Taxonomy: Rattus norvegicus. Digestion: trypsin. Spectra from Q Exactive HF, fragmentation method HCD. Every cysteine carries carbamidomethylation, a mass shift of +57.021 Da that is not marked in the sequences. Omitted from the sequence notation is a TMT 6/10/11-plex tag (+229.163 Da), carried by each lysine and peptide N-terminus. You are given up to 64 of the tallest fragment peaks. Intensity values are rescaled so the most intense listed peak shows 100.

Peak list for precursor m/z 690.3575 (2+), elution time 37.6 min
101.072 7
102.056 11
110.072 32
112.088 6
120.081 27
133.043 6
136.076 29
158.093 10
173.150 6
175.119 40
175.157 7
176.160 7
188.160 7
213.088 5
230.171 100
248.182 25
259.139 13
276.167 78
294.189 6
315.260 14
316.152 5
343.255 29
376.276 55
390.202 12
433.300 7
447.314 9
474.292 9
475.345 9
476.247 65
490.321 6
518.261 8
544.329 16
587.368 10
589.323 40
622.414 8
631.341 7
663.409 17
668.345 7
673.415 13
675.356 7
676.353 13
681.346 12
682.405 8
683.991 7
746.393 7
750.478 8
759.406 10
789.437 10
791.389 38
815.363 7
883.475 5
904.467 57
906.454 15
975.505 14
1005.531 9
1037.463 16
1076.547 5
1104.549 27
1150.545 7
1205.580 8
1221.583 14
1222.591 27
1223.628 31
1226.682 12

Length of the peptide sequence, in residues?
10 amino acid residues.

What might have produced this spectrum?
LMDSLDAETR (0.99)

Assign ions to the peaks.
imm E (102.06), imm R-NH3 (112.09), y1-NH3 (158.09), y1 (175.12), whole tag (230.17), y2-NH3 (259.14), y2 (276.17), a1 (315.26), internal DSL (316.15), b1 (343.26), b2 (474.29), y4 (476.25), b3 (589.32), b4 (676.35), p-H2O++ (681.35), b5 (789.44), y7 (791.39), b6 (904.47), b7 (975.51), y9 (1037.46), a8 (1076.55), b8 (1104.55)
Another precursor seems to contribute: CQLQFVK (2+), giving y1 (376.28), y2 (475.35), b2 (518.26), y3 (622.41), b3 (631.34), y4 (750.48), b4 (759.41)